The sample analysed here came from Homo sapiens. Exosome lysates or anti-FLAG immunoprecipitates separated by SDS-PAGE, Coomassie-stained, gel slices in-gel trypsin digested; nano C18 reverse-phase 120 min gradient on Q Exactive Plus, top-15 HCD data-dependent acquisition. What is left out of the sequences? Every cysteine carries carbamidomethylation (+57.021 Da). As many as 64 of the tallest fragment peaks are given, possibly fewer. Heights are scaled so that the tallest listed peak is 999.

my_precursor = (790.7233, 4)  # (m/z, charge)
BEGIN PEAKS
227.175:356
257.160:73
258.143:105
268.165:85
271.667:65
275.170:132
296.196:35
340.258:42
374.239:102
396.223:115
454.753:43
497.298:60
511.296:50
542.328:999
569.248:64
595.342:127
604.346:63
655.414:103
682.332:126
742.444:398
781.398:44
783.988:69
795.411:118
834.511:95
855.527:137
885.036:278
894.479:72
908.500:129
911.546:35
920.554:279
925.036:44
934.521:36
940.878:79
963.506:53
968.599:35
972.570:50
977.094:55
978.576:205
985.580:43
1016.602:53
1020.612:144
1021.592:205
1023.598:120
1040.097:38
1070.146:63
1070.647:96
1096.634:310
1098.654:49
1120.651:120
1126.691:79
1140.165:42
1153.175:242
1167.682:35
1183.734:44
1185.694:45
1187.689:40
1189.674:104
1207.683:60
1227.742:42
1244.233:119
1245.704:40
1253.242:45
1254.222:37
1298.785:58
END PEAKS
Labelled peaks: [(275.170, "y2"), (374.239, "y3"), (542.328, "y5"), (271.667, "y5^2+"), (655.414, "y6"), (742.444, "y7"), (855.527, "y8"), (783.988, "y14^2+"), (834.511, "y15^2+"), (885.036, "y16^2+"), (920.554, "y17^2+"), (977.094, "y18^2+"), (1020.612, "y19^2+"), (1070.146, "y20^2+"), (1126.691, "y21^2+"), (940.878, "y26^3+"), (978.576, "y27^3+"), (227.175, "b2"), (340.258, "b3"), (795.411, "b7"), (908.500, "b8"), (454.753, "b8^2+"), (1021.592, "b9"), (511.296, "b9^2+"), (1120.651, "b10"), (1207.683, "b11"), (604.346, "b11^2+"), (925.036, "b17^2+"), (1096.634, "b20^2+"), (1153.175, "b21^2+"), (1253.242, "b23^2+"), (257.160, "y2-18"), (258.143, "y2-17"), (1098.654, "y10-17"), (911.546, "y17-18^2+"), (1189.674, "b11-18"), (595.342, "b11-18^2+"), (1244.233, "b23-18^2+"), (268.165, "internal-PAV"), (396.223, "internal-PAVQ"), (1070.647, "y20^2+ iso1")]
Possible sequences: {"LLLSACHLLVSLATTVRPVFLISIPAVQK": "99%"}
Theoretical neutral mass: 3158.8617 Da | Mass error: +0.7 ppm | Cleavages seen: 19 of 28 | Taxon: Homo sapiens | Measured neutral mass: 3158.864 Da | Residues whose order the peaks leave open: S4-H7, V16-R17, P18-F20, P25-A26, Q28-K29